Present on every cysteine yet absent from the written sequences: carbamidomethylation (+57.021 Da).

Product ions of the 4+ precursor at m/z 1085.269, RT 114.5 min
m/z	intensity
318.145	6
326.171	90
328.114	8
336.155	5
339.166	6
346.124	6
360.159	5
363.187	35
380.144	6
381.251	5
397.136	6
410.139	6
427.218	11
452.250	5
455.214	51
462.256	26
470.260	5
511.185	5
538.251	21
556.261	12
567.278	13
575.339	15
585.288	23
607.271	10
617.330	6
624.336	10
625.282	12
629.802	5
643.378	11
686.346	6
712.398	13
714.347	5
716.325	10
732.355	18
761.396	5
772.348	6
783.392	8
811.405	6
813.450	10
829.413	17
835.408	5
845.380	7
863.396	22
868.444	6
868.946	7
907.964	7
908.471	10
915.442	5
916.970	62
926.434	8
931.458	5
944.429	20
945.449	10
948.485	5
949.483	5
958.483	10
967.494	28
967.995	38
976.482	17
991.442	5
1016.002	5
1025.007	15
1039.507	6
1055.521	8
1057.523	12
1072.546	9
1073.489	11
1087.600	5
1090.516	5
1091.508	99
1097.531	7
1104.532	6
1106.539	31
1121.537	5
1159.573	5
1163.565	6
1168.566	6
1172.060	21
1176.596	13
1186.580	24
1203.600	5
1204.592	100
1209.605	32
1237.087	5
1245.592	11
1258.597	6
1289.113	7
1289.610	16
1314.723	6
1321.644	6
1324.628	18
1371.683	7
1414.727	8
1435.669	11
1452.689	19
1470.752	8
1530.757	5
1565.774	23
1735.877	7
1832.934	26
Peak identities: 363.187 y3 | 462.256 y4 | 575.339 y5 | 712.398 y6 | 813.450 y7 | 1072.546 y9 | 1209.605 y10 | 1324.628 y11 | 1452.689 y12 | 1565.774 y13 | 783.392 y13++ | 1735.877 y15 | 868.444 y15++ | 1832.934 y16 | 916.970 y16++ | 967.494 y17++ | 1025.007 y18++ | 1106.539 y19++ | 617.330 b6 | 732.355 b7 | 863.396 b8 | 976.482 b9 | 1091.508 b10 | 1204.592 b11 | 1414.727 b13 | 1055.521 y9-NH3 | 1435.669 y12-NH3 | 907.964 y16-H2O++ | 1016.002 y18-H2O++ | 1097.531 y19-H2O++ | 714.347 b7-H2O | 845.380 b8-H2O | 1073.489 b10-H2O | 1186.580 b11-H2O | 948.485 a9 | 1176.596 a11 | 326.171 DIP internal | 360.159 LDM internal | 380.144 YDT internal | 381.251 PGII internal | 455.214 PLDE internal | 470.260 IIQD internal | 585.288 PGTTLD internal | 624.336 PGIIQD internal | 868.946 y15++ iso1 | 908.471 y16-H2O++ iso1 | 949.483 a9 iso1 | 967.995 y17++ iso1
First choice: FPGTTLDMIDIPLDESSFM(ox)YDTPGIIQDHQMTHLVSEK
Probability correct: 0.60
Close rivals: FPGTTLDMIDIP(ox)LDESSFMYDTPGIIQDHQMTHLVSEK (0.30)
Protein's organism: Staphylococcus aureus

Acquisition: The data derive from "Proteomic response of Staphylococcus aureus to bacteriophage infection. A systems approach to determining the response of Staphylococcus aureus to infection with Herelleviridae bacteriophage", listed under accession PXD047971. Source species: Staphylococcus aureus. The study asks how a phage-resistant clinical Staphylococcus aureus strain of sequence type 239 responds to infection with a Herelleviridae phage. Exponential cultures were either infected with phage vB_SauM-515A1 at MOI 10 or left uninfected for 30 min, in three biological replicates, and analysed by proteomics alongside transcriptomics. Conditions of this sample: strain: SA191REV (sequence type 239); material: cells; medium: LB. Cleavage enzyme: trypsin. The mass spectrometer used for acquisition was Q Exactive HF.